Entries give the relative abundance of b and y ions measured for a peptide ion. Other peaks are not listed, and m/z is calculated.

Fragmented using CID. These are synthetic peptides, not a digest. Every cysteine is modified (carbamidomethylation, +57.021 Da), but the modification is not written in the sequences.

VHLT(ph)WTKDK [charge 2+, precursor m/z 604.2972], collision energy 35
237.135/100.00 = b2 | 246.145/4.00 = y4 2+ | 262.140/18.01 = y2 | 350.219/64.99 = b3
359.160/1.00 = b5 2+ | 390.235/10.00 = y3 | 429.691/7.00 = y6 2+ | 473.731/8.00 = b7 2+
486.234/4.00 = y7 2+ | 491.282/33.01 = y4 | 531.233/21.00 = b4 | 677.362/52.98 = y5
717.312/6.00 = b5 | 818.360/10.00 = b6 | 858.376/25.00 = y6 | 946.455/18.99 = b7
971.460/62.01 = y7 | 1061.482/18.99 = b8

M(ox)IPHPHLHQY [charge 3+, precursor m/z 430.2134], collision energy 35
182.081/1.00 = y1 | 261.127/8.00 = b2 | 310.140/2.00 = y2 | 397.701/10.00 = y6 2+
466.230/2.00 = y7 2+ | 490.250/8.00 = b8 2+ | 495.238/4.00 = b4 | 514.757/100.00 = y8 2+
554.279/6.00 = b9 2+ | 560.283/1.00 = y4 | 794.394/8.00 = y6

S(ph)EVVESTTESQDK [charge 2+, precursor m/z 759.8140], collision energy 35
262.140/2.00 = y2 | 297.048/2.00 = b2 | 390.198/2.00 = y3 | 396.117/31.01 = b3
477.230/18.01 = y4 | 495.185/13.00 = b4 | 606.273/7.00 = y5 | 611.794/2.00 = y11 2+
624.228/7.00 = b5 | 707.321/9.00 = y6 | 711.260/100.00 = b6 | 808.368/8.00 = y7
895.400/30.00 = y8 | 1024.443/37.99 = y9 | 1042.398/3.00 = b9 | 1123.511/34.01 = y10
1222.580/3.00 = y11 | 1372.515/1.00 = b12

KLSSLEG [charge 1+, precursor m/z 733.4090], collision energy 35
242.186/7.00 = b2 | 318.166/4.00 = y3 | 329.218/10.00 = b3 | 405.198/2.00 = y4
416.250/7.00 = b4 | 492.230/11.00 = y5 | 529.334/66.02 = b5 | 605.314/14.00 = y6
658.377/100.00 = b6

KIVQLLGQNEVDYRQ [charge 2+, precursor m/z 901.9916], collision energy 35
303.178/10.00 = y2 | 341.255/9.00 = b3 | 466.241/81.01 = y3 | 469.313/2.00 = b4
554.755/3.00 = y9 2+ | 581.268/18.01 = y4 | 582.397/13.00 = b5 | 667.839/7.00 = y11 2+
680.336/11.00 = y5 | 695.481/21.00 = b6 | 731.868/2.00 = y12 2+ | 752.503/6.00 = b7
781.402/4.00 = y13 2+ | 809.379/9.00 = y6 | 828.957/62.01 = b14 2+ | 837.944/9.00 = y14 2+
880.561/14.00 = b8 | 923.422/23.00 = y7 | 994.604/4.00 = b9 | 1051.480/11.00 = y8
1108.502/100.00 = y9 | 1123.647/10.00 = b10 | 1221.586/52.00 = y10 | 1222.715/35.01 = b11
1334.670/20.00 = y11 | 1337.742/79.00 = b12 | 1462.729/14.00 = y12 | 1500.806/5.00 = b13
1561.797/11.00 = y13 | 1656.907/2.00 = b14 | 1674.881/3.00 = y14

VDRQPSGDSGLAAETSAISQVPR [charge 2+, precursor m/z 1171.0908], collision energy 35
371.204/2.00 = b3 | 499.262/3.00 = b4 | 586.331/2.00 = y5 | 699.415/1.00 = y6
770.452/2.00 = y7 | 855.396/54.98 = b8 | 857.484/6.00 = y8 | 942.428/1.00 = b9
958.532/12.00 = y9 | 999.449/1.00 = b10 | 1035.509/1.00 = b21 2+ | 1064.043/100.00 = y21 2+
1084.035/1.00 = b22 2+ | 1087.574/3.00 = y10 | 1112.533/2.00 = b11 | 1121.557/1.00 = y22 2+
1158.611/3.00 = y11 | 1183.570/1.00 = b12 | 1229.648/4.00 = y12 | 1254.607/2.00 = b13
1342.733/2.00 = y13 | 1383.650/8.00 = b14 | 1399.754/4.00 = y14 | 1486.786/58.98 = y15
1658.834/1.00 = y17 | 1755.851/2.00 = b18 | 1842.883/5.00 = b19 | 1970.941/1.00 = b20

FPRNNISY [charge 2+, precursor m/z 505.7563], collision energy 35
182.081/25.00 = y1 | 245.128/2.00 = b2 | 269.113/64.01 = y2 | 315.161/2.00 = b5 2+
371.703/15.00 = b6 2+ | 382.197/2.00 = y3 | 383.696/4.00 = y6 2+ | 401.230/28.00 = b3
415.219/39.99 = b7 2+ | 432.222/9.00 = y7 2+ | 496.240/6.00 = y4 | 629.315/7.00 = b5
742.399/100.00 = b6 | 766.384/3.00 = y6 | 829.432/34.01 = b7 | 863.437/3.00 = y7

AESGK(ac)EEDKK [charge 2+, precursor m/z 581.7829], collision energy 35
201.087/6.00 = b2 | 258.127/7.00 = b5 2+ | 275.208/28.00 = y2 | 288.119/6.00 = b3
324.664/4.00 = y5 2+ | 390.235/11.00 = y3 | 409.716/7.00 = y6 2+ | 444.683/2.00 = b8 2+
481.743/100.00 = y8 2+ | 515.246/5.00 = b5 | 519.277/4.00 = y4 | 546.264/47.00 = y9 2+
648.320/7.00 = y5 | 773.331/14.00 = b7 | 818.425/2.00 = y6 | 875.447/12.00 = y7
888.358/79.98 = b8 | 962.479/34.01 = y8 | 1016.453/6.00 = b9